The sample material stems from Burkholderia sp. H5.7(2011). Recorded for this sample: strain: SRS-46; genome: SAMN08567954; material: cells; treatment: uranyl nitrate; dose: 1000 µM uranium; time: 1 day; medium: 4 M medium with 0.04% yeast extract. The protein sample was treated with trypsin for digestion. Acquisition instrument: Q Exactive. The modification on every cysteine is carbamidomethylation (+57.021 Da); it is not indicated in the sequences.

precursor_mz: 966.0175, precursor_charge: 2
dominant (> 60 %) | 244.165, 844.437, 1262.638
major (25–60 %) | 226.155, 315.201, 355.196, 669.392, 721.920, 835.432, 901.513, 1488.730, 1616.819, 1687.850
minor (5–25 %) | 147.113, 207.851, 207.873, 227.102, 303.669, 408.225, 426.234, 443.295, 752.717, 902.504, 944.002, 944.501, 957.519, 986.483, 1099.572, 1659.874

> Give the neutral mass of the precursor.
1930.020 Da, where the mass equals 2 times (m/z − 1.00728).

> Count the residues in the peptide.
Its length is 17 residues.

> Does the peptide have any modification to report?
No modification to report.

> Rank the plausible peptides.
TSQGDIRVELYPEKAPK
Match confidence: 0.99

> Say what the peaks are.
147.11 (y1); 226.16 (y2-H2O); 227.10 (int(PE)); 244.17 (y2); 315.20 (y3); 355.20 (int(PEK)); 426.23 (int(PEKA)); 443.30 (y4); 669.39 (y6); 721.92 (y12++); 835.43 (b15-H2O++); 844.44 (b15++); 986.48 (b9); 1099.57 (b10); 1262.64 (b11); 1488.73 (b13); 1616.82 (b14); 1659.87 (a15); 1687.85 (b15)

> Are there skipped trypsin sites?
2 missed: after R7 and K14.

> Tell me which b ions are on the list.
b9, b10, b11, b13, b14 and b15.

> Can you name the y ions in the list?
y1, y2, y3, y4, y6 and y12.

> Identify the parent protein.
Peptidyl-prolyl cis-trans isomerase (WT26_14590, A0A1B4PT90, Burkholderia cepacia), residues 38 to 54; the same sequence is also encoded elsewhere (other genes: 8).